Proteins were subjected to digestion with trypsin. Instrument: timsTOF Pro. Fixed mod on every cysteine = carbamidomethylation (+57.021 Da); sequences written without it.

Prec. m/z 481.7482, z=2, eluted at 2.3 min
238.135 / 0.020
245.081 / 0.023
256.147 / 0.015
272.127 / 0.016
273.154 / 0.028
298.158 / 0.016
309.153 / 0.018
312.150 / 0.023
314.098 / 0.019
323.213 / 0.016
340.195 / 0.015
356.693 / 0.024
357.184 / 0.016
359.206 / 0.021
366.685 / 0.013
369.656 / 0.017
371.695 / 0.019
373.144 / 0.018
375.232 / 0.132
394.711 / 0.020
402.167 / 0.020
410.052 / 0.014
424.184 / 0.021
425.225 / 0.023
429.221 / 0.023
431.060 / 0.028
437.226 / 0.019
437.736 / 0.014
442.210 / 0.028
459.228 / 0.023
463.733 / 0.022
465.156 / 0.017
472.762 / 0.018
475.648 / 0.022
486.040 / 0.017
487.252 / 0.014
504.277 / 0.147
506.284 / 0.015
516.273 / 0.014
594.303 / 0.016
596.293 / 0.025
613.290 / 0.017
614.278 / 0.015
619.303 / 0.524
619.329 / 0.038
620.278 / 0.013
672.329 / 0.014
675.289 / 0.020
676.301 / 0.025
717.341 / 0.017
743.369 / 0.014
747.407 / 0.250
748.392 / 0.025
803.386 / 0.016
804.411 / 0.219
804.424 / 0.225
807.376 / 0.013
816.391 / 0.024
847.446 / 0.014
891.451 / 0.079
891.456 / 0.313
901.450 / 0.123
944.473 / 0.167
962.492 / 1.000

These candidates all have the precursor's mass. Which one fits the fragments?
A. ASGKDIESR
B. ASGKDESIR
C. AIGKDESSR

Final answer: B, ASGKDESIR. Matched b and y ions stand at 6 for A, 8 for B and 1 for C.

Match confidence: very high
Fragment annotation: SGK internal 273.15; y3+ 375.23; y8-H2O++ 437.23; b5+ 459.23; y4-NH3+ 487.25; y4+ 504.28; y5+ 619.30; b7+ 675.29; y6+ 747.41; y7+ 804.42; y8+ 891.45; p+ 962.49